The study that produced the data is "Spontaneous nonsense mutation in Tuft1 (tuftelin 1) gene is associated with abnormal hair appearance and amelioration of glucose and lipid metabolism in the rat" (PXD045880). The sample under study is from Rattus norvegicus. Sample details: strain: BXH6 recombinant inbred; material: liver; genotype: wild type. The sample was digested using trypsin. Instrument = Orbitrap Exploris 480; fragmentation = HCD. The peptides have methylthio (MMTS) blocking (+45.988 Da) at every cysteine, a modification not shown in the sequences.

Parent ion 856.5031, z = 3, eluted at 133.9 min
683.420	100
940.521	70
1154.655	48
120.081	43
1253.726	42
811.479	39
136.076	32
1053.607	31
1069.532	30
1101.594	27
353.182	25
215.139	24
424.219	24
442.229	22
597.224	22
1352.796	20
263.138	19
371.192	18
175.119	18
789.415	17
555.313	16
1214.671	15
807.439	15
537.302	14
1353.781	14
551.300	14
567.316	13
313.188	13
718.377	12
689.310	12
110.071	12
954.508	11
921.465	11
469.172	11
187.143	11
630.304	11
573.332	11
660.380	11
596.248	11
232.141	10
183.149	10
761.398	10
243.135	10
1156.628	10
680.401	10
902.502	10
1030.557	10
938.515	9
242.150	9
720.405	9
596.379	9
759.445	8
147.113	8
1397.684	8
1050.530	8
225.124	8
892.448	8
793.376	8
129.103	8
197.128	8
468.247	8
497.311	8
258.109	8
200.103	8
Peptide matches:
#1 ELQALYALQALVVTLEQPANLLR at M+1 (strong)
Mods: none
Elemental formula: C117H196N30O34
Share of listed intensity explained: 62%
Backbone bonds with an ion: 17 of 22
Precursor neutral mass: 2566.487 Da (M+1 peak)
Fragment annotation: y1 at 175.119, y6 at 683.420, y7 at 811.479, y8 at 940.521, y9 at 1053.607, y10 at 1154.655, y11 at 1253.726, y12 at 1352.796, b2 at 243.135, b3 at 371.192, b4 at 442.229, b5 at 555.313, b6 at 718.377, b7 at 789.415, b8 at 902.502, b9 at 1030.557, b10 at 1101.594, b11 at 1214.671, b2-H2O at 225.124, b3-H2O at 353.182, b4-H2O at 424.219, b5-H2O at 537.302, a2 at 215.139, int QA at 200.103, int LQ at 242.150, int EQ at 258.109, int LQA at 313.188, int LEQP at 468.247, immonium Y at 136.076